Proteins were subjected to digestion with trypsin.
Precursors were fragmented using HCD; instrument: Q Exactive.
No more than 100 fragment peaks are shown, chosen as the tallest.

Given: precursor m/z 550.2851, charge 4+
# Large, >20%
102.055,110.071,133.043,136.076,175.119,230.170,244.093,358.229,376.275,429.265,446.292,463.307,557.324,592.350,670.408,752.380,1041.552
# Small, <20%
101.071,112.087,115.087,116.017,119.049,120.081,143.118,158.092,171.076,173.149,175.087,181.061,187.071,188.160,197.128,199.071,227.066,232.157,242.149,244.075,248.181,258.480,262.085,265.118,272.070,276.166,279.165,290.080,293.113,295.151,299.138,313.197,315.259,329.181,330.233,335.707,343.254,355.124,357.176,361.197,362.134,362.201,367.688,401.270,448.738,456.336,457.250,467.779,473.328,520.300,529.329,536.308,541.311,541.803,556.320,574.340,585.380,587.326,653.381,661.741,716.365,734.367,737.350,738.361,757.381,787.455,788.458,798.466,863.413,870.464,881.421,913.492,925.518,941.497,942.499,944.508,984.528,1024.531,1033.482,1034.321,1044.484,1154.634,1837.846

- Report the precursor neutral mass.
  2197.111 Da, calculated as (m/z − 1.00728) × 4.

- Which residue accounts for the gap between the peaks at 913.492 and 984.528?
  A gap of 71.036 fits alanine (A), residue mass 71.037.

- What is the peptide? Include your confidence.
  (+229.16)-QAQLQDAGIYEC(+57.02)ESK(+229.16)
Posterior probability: 99%
Close rivals: none

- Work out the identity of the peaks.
  376.275 = y1; 463.307 = y2; 232.157 = y2++; 592.350 = y3; 752.380 = y4; 881.421 = y5; 1044.484 = y6; 358.229 = b1; 429.265 = b2; 557.324 = b3; 670.408 = b4; 798.466 = b5; 913.492 = b6; 984.528 = b7; 1041.552 = b8; 1154.634 = b9; 574.340 = y3-H2O; 734.367 = y4-H2O; 367.688 = y4-H2O++; 863.413 = y5-H2O; 653.381 = b4-NH3; 1024.531 = b8-NH3; 330.233 = a1; 401.270 = a2; 529.329 = a3; 187.071 = int DA; 242.149 = int QL; 244.093 = int QD; 262.085 = int EC(+57.02)-CO; 265.118 = int YE-CO; 272.070 = int EC(+57.02)-H2O; 290.080 = int EC(+57.02); 293.113 = int YE; 357.176 = int LQD; 101.071 = imm Q; 102.055 = imm E; 133.043 = imm C(cam); 136.076 = imm Y; 230.170 = tag ion

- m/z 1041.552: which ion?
  The ion observed at m/z 1041.552 is b8. It represents the first 8 residues (QAQLQDAG), charge 1+.

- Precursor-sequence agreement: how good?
  Calculation gives m/z 550.2845, hence an error of +1.0 ppm.